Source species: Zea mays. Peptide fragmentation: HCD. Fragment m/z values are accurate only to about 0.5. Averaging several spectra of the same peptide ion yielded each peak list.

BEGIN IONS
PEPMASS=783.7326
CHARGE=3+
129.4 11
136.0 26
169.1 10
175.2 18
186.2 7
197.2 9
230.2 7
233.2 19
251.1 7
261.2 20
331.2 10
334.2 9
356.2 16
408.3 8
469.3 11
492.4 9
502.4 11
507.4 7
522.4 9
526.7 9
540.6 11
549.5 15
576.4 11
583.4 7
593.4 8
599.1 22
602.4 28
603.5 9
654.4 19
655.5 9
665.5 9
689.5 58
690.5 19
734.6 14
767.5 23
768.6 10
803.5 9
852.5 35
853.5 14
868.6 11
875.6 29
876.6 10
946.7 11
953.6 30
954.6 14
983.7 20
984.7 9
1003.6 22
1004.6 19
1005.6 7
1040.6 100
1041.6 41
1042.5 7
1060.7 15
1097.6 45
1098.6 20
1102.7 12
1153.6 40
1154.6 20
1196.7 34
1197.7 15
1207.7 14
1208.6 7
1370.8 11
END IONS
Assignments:
175.2	y1
602.4	y5
689.5	y6
852.5	y7
953.6	y8
1040.6	y9
1153.6	y10
356.2	b3
469.3	b4
583.4	b5
654.4	b6
767.5	b7
868.6	b8
983.7	b9
492.4	b9^2
1097.6	b10
549.5	b10^2
1196.7	b11
599.1	b11^2
603.5	y5 iso1
690.5	y6 iso1
768.6	b7 iso1
853.5	y7 iso1
954.6	y8 iso1
984.7	b9 iso1
1041.6	y9 iso1
1098.6	b10 iso1
1154.6	y10 iso1
1197.7	b11 iso1
Ranked matches: {"FAHINALTDNVISTYSGQIER": "99%"}
Mods: none | Calculated monoisotopic mass: 2348.1761 Da